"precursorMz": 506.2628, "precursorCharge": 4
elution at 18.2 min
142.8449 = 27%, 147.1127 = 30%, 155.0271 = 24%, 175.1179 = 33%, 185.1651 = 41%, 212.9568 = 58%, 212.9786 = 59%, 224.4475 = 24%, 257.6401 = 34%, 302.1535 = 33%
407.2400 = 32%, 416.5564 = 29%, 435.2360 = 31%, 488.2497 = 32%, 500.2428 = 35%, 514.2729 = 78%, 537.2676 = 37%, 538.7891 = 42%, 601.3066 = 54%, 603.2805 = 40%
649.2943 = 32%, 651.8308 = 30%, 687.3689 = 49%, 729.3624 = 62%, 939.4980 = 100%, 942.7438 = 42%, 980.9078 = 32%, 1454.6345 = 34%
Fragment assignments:
mz,ion
939.4980,y8
514.2729,y4
729.3624,y6
601.3066,y5
687.3689,y12^2+
538.7891,y9^2+
257.6401,y4^2+
175.1179,y1
435.2360,int PTVH
Ranked matches:
1. AQHAGPSPTVHPIQSPQNR (probable, 90%)
PTMs: none | Molecular formula: C86H136N30O27 | Monoisotopic mass: 2021.0191 Da | Mass error: +1.5 ppm | Matched intensity: 42% | Protein: Cytosolic arginine sensor for mTORC1 subunit 1 (CASTOR1, A0AAF6Z4R4) | Protein positions: 166-184 | Protein's organism: Bos taurus

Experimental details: Sample species: Bos taurus. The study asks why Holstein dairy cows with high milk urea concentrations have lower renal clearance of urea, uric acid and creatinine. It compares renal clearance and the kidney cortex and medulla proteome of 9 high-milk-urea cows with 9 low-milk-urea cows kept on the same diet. Conditions of this sample: strain: German Holstein; material: kidney cortex and medulla; medium: total mixed ration, 15% crude protein. Enzymatic digestion was performed using trypsin. Acquisition instrument: Q Exactive HF.